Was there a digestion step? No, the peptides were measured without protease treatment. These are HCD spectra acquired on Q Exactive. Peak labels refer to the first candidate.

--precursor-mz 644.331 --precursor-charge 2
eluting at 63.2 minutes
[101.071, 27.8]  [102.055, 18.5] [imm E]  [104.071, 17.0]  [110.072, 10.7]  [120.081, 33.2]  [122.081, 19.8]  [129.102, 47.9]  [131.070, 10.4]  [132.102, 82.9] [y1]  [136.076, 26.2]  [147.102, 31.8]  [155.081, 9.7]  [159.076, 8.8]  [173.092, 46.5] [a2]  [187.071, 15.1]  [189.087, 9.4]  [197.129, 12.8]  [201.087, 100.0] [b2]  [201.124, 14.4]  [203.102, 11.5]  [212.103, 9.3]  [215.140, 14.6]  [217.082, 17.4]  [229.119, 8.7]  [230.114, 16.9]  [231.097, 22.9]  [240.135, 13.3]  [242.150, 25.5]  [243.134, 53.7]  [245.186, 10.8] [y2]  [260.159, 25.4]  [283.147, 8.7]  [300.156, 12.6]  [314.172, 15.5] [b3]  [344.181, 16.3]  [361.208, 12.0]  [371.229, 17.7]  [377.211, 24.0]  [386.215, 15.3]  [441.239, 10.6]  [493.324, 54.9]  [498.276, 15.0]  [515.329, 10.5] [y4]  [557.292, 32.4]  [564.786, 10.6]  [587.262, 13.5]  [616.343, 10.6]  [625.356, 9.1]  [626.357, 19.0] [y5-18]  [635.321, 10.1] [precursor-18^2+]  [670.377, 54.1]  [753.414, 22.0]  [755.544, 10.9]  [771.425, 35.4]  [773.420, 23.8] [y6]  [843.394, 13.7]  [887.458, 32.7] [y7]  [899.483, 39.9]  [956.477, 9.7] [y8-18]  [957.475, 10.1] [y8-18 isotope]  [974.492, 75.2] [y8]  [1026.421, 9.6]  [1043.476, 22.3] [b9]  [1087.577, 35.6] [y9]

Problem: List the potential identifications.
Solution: AELSNEERNLL
Reliability: 99%

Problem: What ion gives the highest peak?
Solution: The m/z 201.087 peak is b2, meaning the first 2 residues (AE), charge 1+.

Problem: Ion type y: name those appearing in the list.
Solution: y1, y2, y4, y6, y7, y8 and y9.

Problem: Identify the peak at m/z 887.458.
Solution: Assignment for m/z 887.458: y7, i.e. the last 7 residues (NEERNLL), charge 1+.